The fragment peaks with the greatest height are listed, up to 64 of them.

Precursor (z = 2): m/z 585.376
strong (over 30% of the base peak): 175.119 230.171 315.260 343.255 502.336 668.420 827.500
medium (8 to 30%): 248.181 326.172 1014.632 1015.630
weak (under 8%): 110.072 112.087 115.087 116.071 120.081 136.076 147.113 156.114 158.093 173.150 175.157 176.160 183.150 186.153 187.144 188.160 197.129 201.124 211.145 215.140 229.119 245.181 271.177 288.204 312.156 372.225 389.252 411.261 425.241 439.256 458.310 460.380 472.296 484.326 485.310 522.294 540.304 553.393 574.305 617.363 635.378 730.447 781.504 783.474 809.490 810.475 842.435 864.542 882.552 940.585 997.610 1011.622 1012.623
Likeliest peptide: (tmt)-IPLDLTLR [0.99]
Calculated mass: 1168.7382 Da
Explained intensity: 75%
Cleavages seen: 7 of 7
Source protein: Transcription initiation factor TFIID subunit 6 (Taf6, P49847)
Position in protein: 132-139
Taxon: Drosophila melanogaster
Residues the ladder does not order: none
Matched peaks:
| m/z | ion |
|---|---|
| 112.087 | imm(R-NH3) |
| 158.093 | y1-NH3 |
| 175.119 | y1 |
| 183.150 | internal PL-CO |
| 187.144 | internal LT-CO |
| 197.129 | internal LT-H2O |
| 201.124 | internal LD-CO |
| 211.145 | internal PL |
| 215.140 | internal LT |
| 229.119 | internal LD |
| 230.171 | intact tag |
| 271.177 | y2-NH3 |
| 288.204 | y2 |
| 315.260 | a1 |
| 326.172 | internal PLD |
| 343.255 | b1 |
| 372.225 | y3-NH3 |
| 389.252 | y3 |
| 439.256 | internal PLDL |
| 484.326 | y4-H2O |
| 485.310 | y4-NH3 |
| 502.336 | y4 |
| 540.304 | internal PLDLT |
| 553.393 | b3 |
| 617.363 | y5 |
| 668.420 | b4 |
| 730.447 | y6 |
| 781.504 | b5 |
| 809.490 | y7-H2O |
| 810.475 | y7-NH3 |
| 827.500 | y7 |
| 864.542 | b6-H2O |
| 882.552 | b6 |

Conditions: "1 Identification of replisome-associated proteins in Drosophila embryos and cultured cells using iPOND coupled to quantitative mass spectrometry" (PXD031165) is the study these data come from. Origin (species): Drosophila melanogaster. Proteins were digested with trypsin. Peptides were fragmented with HCD.